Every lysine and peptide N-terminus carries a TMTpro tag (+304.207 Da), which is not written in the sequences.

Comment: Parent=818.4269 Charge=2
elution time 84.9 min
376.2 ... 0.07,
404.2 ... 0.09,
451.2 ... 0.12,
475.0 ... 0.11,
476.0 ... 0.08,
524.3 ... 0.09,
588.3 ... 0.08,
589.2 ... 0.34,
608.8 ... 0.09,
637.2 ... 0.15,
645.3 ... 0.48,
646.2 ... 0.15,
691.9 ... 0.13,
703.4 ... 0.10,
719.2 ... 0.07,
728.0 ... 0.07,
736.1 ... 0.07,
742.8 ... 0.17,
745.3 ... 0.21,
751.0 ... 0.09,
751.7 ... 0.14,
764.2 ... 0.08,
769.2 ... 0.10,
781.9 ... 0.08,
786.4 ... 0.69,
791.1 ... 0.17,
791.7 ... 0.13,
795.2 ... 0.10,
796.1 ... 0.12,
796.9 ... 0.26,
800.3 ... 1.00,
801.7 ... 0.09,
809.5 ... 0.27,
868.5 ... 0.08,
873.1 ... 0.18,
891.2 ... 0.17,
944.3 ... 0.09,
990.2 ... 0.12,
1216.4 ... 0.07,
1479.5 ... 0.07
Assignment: ELVVQAGNTGTQD
How sure: likely, 80%
Explained peaks:
376.2 ... 0.07 (none),
404.2 ... 0.09 (none),
451.2 ... 0.12 (none),
475.0 ... 0.11 (none),
476.0 ... 0.08 (none),
524.3 ... 0.09 (none),
588.3 ... 0.08 (none),
589.2 ... 0.34 (none),
608.8 ... 0.09 (none),
637.2 ... 0.15 (none),
645.3 ... 0.48 (none),
646.2 ... 0.15 (b3+),
691.9 ... 0.13 (none),
703.4 ... 0.10 (none),
719.2 ... 0.07 (none),
728.0 ... 0.07 (none),
736.1 ... 0.07 (none),
742.8 ... 0.17 (none),
745.3 ... 0.21 (b4+),
751.0 ... 0.09 (none),
751.7 ... 0.14 (none),
764.2 ... 0.08 (none),
769.2 ... 0.10 (none),
781.9 ... 0.08 (none),
786.4 ... 0.69 (none),
791.1 ... 0.17 (none),
791.7 ... 0.13 (none),
795.2 ... 0.10 (none),
796.1 ... 0.12 (none),
796.9 ... 0.26 (none),
800.3 ... 1.00 (none),
801.7 ... 0.09 (none),
809.5 ... 0.27 (precursor-H2O++),
868.5 ... 0.08 (none),
873.1 ... 0.18 (none),
891.2 ... 0.17 (y9+),
944.3 ... 0.09 (b6+),
990.2 ... 0.12 (y10+),
1216.4 ... 0.07 (b9+),
1479.5 ... 0.07 (none)

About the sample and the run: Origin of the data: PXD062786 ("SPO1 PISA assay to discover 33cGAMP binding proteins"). The sample analysed here came from Bacillus phage SPO1. Sample details: material: phage-infected cell lysate; extract: soluble protein after heat treatment (PISA); multiplexed conditions: buffer control, 3′3′-cGAMP 200 µM, 3′3′-cGG 200 µM; heat gradient 48–58 °C. The protease used was trypsin. The spectra come from Orbitrap Eclipse, and fragmentation was by CID. MS2 resolution: low (0.5 m/z tolerance).